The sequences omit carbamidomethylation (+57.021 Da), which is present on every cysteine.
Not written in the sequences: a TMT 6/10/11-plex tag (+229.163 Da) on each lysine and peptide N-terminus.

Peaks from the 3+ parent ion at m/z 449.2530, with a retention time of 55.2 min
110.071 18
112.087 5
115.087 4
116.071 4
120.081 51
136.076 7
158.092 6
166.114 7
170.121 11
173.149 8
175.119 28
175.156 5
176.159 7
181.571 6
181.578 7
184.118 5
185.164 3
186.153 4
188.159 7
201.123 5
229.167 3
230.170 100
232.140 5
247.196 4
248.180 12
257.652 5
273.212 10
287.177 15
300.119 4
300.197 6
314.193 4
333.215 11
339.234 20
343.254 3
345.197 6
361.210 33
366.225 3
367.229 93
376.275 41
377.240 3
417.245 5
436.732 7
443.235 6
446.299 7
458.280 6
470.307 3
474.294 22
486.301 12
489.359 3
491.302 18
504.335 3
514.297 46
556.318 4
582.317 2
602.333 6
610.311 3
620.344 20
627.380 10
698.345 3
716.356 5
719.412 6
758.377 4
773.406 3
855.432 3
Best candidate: MIPSDLERR
Reliability: 99%
Theoretical neutral mass: 1344.7387 Da; Precursor mass error: -1.1 ppm; Intensity explained: 35%; Cleavages seen: 5 of 8; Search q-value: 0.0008; Protein match: Glutamate decarboxylase 2 (Gad2, P48320); Location: 310-318; Protein's organism: Mus musculus; Precursor neutral mass: 1344.737 Da; Order not shown by the fragments: P3-D5, L6-E7
Annotated peaks:
175.119: y1
166.114: y2^2
287.177: y4^2
436.732: y7^2
361.210: b1
474.294: b2
773.406: b5
158.092: y1-NH3
314.193: y2-NH3
443.235: y3-NH3
556.318: y4-NH3
758.377: y6-NH3
855.432: y7-NH3
333.215: a1
446.299: a2
300.119: internal-PSD
698.345: internal-PSDLER
112.087: imm(R-NH3)
230.170: cleaved tag

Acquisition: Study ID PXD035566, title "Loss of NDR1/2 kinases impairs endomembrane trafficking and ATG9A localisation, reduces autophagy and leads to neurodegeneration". Sample origin: Mus musculus. Experimental condition: strain: C57BL/6J background; material: hippocampus; time: postnatal day 20; extract: total proteome (phospho-enrichment flow-through), high-pH reversed-phase fraction; tmt mix: 5 control and 5 Ndr1/2 double knockout hippocampi; fraction: high-pH fraction 4. Protease used: trypsin. Acquisition details: instrument Orbitrap Eclipse, fragmentation HCD.